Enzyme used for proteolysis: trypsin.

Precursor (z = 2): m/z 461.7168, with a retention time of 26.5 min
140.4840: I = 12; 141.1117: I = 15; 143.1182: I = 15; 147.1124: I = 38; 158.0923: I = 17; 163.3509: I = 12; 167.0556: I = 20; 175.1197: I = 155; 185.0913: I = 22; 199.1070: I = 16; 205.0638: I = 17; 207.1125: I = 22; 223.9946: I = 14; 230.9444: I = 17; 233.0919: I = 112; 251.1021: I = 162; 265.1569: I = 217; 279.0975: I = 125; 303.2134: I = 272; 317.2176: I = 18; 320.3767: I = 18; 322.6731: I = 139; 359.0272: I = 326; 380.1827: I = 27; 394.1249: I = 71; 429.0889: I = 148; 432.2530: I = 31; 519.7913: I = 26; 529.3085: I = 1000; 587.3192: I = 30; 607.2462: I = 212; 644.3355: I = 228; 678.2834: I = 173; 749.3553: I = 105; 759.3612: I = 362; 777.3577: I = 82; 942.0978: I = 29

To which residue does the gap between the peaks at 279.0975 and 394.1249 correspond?
The distance between the peaks is 115.0274, which fits the residue mass of aspartate (D), 115.0269.

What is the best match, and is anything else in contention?
- YDDPEKR (prob. 99%)

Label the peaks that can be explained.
{"y1-NH3": 158.0923, "y1": 175.1197, "a2": 251.1021, "y4^2": 265.1569, "b2": 279.0975, "y2": 303.2134, "y5^2": 322.6731, "y6^2": 380.1827, "b3": 394.1249, "y3": 432.2530, "y4": 529.3085, "y5": 644.3355, "y6": 759.3612}

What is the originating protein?
NADH dehydrogenase [ubiquinone] iron-sulfur protein 3 (NAD9, Q95748), residues 157 to 163 (shared; other genes: 2).

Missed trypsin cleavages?
Cleavage did not occur after K6; the total is 1.

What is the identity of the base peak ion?
The annotation at m/z 529.3085 is y4, which stands for the last 4 residues (PEKR), charge 1+.

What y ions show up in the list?
y1, y2, y3, y4, y5 and y6.